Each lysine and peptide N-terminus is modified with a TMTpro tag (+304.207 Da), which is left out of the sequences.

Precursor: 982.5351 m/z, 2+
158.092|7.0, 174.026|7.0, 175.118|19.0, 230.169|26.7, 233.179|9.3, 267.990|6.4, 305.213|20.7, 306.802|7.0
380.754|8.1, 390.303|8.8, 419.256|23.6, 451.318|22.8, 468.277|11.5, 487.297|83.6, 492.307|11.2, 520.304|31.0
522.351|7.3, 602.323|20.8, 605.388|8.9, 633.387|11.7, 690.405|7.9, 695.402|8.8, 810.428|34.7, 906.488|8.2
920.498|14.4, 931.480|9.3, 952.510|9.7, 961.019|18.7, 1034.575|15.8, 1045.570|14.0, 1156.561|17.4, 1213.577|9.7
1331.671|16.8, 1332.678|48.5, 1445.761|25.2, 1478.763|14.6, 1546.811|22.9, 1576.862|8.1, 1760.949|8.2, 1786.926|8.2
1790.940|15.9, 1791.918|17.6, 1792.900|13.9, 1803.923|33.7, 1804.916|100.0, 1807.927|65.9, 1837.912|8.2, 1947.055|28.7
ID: NTLGTEITVEDQLAR
How sure: 99%
Close rivals: none
Precursor error: +0.5 ppm; Share of listed intensity explained: 30%; Bonds covered: 9 of 14; From protein: Non-selective voltage-gated ion channel VDAC1 (Vdac1, Q60932); Residues: 92-106; Organism: Mus musculus; Measured neutral mass: 1963.056 Da; Peptide ends: one end was not made by the enzyme; Order not shown by the fragments: T5-E6, T8-E10, Q12-A14
Fragment matches:
158.092,y1-NH3
175.118,y1
305.213,intact tag
419.256,b1
487.297,y4
492.307,a2
520.304,b2
602.323,y5
605.388,a3
633.387,b3
690.405,b4
920.498,b6
931.480,y8
1331.671,y12

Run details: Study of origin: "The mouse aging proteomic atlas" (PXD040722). The sample analysed here came from Mus musculus. Sample conditions: strain: C57BL/6J; genotype: wild type; mixed in run: ages 6, 15, 24 and 30 months. For digestion, trypsin was used. Instrument used: Orbitrap Fusion Lumos.